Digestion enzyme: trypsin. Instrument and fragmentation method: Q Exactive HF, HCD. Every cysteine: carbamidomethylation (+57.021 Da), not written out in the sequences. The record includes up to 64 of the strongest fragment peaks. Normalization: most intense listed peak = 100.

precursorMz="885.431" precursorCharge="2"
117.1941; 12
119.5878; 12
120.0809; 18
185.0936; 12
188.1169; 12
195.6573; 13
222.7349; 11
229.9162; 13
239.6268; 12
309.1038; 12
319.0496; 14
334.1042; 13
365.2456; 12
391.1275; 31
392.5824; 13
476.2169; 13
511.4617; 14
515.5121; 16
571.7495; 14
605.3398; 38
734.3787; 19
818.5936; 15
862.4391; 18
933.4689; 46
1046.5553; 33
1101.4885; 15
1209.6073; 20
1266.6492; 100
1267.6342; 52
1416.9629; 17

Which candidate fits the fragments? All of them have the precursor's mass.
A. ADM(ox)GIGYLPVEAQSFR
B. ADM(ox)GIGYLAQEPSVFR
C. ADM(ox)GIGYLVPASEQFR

ADM(ox)GIGYLAQEPSVFR (B).

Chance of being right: 99%
Peak assignments:
120.0809 → imm. F
334.1042 → b3
391.1275 → b4
605.3398 → y5
734.3787 → y6
862.4391 → y7
933.4689 → y8
1046.5553 → y9
1209.6073 → y10
1266.6492 → y11